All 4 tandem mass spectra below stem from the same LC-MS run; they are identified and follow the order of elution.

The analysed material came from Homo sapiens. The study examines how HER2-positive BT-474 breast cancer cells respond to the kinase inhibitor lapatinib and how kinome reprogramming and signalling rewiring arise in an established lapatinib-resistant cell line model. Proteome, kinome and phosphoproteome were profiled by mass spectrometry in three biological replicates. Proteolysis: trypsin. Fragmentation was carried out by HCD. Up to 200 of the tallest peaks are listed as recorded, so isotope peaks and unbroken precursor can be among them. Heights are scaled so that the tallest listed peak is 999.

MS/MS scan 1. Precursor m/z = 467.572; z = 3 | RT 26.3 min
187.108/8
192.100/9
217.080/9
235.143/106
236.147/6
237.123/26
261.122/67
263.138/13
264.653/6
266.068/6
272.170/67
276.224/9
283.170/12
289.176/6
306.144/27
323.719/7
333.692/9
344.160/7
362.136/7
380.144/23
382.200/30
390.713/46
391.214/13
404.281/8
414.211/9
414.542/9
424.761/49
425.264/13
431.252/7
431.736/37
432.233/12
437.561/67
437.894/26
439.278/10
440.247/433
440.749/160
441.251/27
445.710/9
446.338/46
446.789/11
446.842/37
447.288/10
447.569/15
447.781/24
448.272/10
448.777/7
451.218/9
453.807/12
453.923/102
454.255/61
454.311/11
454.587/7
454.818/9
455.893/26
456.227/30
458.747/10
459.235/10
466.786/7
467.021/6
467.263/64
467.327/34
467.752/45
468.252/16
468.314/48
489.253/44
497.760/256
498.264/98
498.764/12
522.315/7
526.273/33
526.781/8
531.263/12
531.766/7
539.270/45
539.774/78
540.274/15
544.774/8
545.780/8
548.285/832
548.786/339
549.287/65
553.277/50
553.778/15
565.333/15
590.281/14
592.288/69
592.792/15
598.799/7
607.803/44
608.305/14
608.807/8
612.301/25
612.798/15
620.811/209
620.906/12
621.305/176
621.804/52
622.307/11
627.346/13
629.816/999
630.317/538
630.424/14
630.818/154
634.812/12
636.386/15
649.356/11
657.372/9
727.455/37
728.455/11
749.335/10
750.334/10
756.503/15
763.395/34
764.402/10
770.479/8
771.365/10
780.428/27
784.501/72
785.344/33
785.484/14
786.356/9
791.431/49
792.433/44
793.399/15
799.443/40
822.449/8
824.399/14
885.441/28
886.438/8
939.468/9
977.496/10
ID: (carb)-VYTDVNTHRPR (very strong, 99%)
Modified residues: carbamylation on the N-terminus
Ion assignments:
* 217.080 = int TD
* 272.170 = y2
* 283.170 = y4++
* 306.144 = b2
* 333.692 = y5++
* 362.136 = int YTD-H2O
* 380.144 = int YTD
* 382.200 = y6-NH3++
* 390.713 = y6++
* 391.214 = y6++ M+1
* 431.736 = y7-NH3++
* 432.233 = y7-NH3++ M+1
* 440.247 = y7++
* 440.749 = y7++ M+1
* 441.251 = y7++ M+2
* 497.760 = y8++
* 498.264 = y8++ M+1
* 498.764 = y8++ M+2
* 539.774 = y9-NH3++
* 540.274 = y9-NH3++ M+1
* 548.285 = y9++
* 548.786 = y9++ M+1
* 549.287 = y9++ M+2
* 565.333 = y4
* 620.811 = y10-H2O++
* 621.305 = y10-NH3++
* 621.804 = y10-NH3++ M+1
* 622.307 = y10-NH3++ M+2
* 629.816 = y10++
* 630.317 = y10++ M+1
* 630.818 = y10++ M+2
* 649.356 = y5-NH3
* 763.395 = y6-NH3
* 764.402 = y6-NH3 M+1
* 977.496 = y8-NH3

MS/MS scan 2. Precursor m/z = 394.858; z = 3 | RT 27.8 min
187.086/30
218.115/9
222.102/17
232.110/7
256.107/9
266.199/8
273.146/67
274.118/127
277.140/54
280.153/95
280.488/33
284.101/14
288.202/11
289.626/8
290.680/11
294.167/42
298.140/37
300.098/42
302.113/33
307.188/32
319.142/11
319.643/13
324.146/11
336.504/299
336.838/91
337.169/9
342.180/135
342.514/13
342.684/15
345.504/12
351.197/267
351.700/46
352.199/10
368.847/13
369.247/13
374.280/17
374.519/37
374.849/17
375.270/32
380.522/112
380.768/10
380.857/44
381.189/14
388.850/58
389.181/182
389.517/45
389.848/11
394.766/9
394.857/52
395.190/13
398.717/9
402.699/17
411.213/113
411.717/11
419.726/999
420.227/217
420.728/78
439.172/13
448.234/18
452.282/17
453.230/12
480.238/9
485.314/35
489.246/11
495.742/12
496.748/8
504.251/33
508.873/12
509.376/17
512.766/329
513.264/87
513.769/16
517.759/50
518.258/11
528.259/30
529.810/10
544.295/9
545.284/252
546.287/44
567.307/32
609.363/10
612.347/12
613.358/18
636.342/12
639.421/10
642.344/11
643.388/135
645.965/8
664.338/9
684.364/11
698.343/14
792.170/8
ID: (carb)-N(deam)WHRPC(cam)LR (very strong, 99%)
Modified residues: carbamylation on the N-terminus, deamidation on N1 and carbamidomethylation on C6
Ion assignments:
* 273.146 = y4++
* 280.153 = y6+++
* 280.488 = y6+++ M+1
* 288.202 = y2
* 294.167 = int HR
* 319.643 = b4++
* 324.146 = int WH
* 342.180 = y7+++
* 342.514 = y7+++ M+1
* 351.197 = y5++
* 351.700 = y5++ M+1
* 352.199 = y5++ M+2
* 388.850 = precursor-H2O+++
* 389.181 = precursor-NH3+++
* 389.517 = precursor-NH3+++ M+1
* 389.848 = precursor-NH3+++ M+2
* 394.857 = precursor+++
* 395.190 = precursor+++ M+1
* 411.213 = y6-NH3++
* 411.717 = y6-NH3++ M+1
* 419.726 = y6++
* 420.227 = y6++ M+1
* 420.728 = y6++ M+2
* 448.234 = y3
* 504.251 = y7-NH3++
* 512.766 = y7++
* 513.264 = y7++ M+1
* 513.769 = y7++ M+2
* 528.259 = y4-NH3
* 545.284 = y4
* 546.287 = y4 M+1
* 684.364 = y5-NH3

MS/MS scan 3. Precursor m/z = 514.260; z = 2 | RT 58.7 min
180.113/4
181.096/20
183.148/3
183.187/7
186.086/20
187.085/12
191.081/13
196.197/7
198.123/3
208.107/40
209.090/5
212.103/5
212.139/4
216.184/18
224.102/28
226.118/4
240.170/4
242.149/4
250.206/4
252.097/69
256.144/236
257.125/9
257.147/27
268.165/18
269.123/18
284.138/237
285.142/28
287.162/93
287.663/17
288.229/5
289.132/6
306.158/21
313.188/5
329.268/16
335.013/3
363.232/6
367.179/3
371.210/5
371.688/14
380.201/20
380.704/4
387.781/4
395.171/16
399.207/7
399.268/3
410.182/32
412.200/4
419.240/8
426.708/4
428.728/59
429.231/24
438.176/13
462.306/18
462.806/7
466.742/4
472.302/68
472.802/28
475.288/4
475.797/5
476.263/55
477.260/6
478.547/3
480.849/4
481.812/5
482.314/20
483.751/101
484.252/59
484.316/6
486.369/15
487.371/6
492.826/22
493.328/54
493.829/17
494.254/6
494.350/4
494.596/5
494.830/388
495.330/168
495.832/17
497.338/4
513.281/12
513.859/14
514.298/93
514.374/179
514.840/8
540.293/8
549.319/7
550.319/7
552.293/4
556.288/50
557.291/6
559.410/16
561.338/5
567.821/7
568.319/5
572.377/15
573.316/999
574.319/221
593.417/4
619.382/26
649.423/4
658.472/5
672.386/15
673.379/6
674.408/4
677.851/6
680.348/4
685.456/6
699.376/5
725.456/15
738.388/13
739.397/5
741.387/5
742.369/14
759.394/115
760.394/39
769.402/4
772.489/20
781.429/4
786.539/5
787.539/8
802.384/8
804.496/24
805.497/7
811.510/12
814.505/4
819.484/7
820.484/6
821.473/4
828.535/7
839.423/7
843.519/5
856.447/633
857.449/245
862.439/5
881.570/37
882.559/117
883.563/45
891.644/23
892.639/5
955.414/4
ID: (carb)-QPWPGIMR (very strong, 99%)
Modified residues: carbamylation on the N-terminus
Ion assignments:
* 252.097 = b2-NH3
* 256.144 = int PW-CO
* 257.147 = int PW-CO M+1
* 268.165 = int PGI
* 269.123 = b2
* 284.138 = int PW
* 285.142 = int PW M+1
* 287.162 = y5++
* 287.663 = y5++ M+1
* 289.132 = y2-NH3
* 306.158 = y2
* 371.688 = y6-NH3++
* 380.201 = y6++
* 380.704 = y6++ M+1
* 399.207 = int PGIM
* 419.240 = y3
* 428.728 = y7++
* 429.231 = y7++ M+1
* 438.176 = b3-NH3
* 476.263 = y4
* 556.288 = y5-NH3
* 557.291 = y5-NH3 M+1
* 573.316 = y5
* 574.319 = y5 M+1
* 742.369 = y6-NH3
* 759.394 = y6
* 760.394 = y6 M+1
* 839.423 = y7-NH3
* 856.447 = y7
* 857.449 = y7 M+1

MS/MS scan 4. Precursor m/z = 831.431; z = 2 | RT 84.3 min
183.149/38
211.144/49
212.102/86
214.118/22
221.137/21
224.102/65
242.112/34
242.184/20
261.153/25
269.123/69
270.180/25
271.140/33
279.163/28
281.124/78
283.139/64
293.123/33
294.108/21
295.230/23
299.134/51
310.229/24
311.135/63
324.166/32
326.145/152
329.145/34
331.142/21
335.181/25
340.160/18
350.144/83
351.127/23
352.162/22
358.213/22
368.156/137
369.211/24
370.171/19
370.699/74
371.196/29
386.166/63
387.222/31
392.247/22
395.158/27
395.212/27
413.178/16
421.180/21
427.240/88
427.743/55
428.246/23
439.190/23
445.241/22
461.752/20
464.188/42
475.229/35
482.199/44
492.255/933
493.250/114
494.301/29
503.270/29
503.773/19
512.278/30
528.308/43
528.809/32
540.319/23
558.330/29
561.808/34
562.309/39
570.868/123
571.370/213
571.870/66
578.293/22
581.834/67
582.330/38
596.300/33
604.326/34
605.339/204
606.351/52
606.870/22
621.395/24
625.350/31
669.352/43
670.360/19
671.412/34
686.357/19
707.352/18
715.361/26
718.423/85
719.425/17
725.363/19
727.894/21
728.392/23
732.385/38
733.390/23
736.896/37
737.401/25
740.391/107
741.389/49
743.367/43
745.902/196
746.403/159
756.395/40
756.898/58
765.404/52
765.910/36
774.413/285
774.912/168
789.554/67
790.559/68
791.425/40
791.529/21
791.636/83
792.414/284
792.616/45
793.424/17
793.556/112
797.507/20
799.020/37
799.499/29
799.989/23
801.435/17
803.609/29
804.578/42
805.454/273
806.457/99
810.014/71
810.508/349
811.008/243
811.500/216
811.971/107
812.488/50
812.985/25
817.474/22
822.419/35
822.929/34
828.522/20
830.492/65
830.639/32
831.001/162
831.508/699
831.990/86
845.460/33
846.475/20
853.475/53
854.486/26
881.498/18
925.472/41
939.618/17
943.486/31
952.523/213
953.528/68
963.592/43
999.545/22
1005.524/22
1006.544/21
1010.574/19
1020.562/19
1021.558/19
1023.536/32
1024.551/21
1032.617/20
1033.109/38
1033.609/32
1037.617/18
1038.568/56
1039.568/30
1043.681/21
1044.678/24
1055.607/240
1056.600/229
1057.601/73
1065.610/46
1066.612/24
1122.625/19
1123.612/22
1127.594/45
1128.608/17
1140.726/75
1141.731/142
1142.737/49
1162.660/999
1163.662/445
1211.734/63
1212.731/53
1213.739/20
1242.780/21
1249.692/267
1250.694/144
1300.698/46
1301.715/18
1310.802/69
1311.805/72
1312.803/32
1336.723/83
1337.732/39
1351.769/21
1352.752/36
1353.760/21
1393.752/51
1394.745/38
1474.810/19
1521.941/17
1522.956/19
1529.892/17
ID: (carb)-AGPGSSPLFSLLPGYR (very strong, 99%)
Modified residues: carbamylation on the N-terminus
Ion assignments:
* 183.149 = int PL-CO
* 211.144 = int PL
* 212.102 = int GPG
* 224.102 = int PGS-H2O
* 242.112 = int PGS
* 269.123 = b3
* 299.134 = int GPGS
* 326.145 = b4
* 329.145 = int PGSS
* 358.213 = int PLF
* 413.178 = b5
* 445.241 = int SPLF
* 475.229 = y4-NH3
* 482.199 = b6-H2O
* 492.255 = y4
* 558.330 = int PLFSL
* 581.834 = y10++
* 582.330 = y10++ M+1
* 605.339 = y5
* 625.350 = y11++
* 671.412 = int PLFSLL
* 718.423 = y6
* 719.425 = y6 M+1
* 736.896 = y14-H2O++
* 737.401 = y14-H2O++ M+1
* 745.902 = y14++
* 746.403 = y14++ M+1
* 765.404 = y15-H2O++
* 765.910 = y15-H2O++ M+1
* 774.413 = y15++
* 774.912 = y15++ M+1
* 805.454 = y7
* 806.457 = y7 M+1
* 952.523 = y8
* 953.528 = y8 M+1
* 1065.610 = y9
* 1066.612 = y9 M+1
* 1162.660 = y10
* 1163.662 = y10 M+1
* 1249.692 = y11
* 1250.694 = y11 M+1
* 1336.723 = y12
* 1337.732 = y12 M+1
* 1393.752 = y13
* 1394.745 = y13 M+1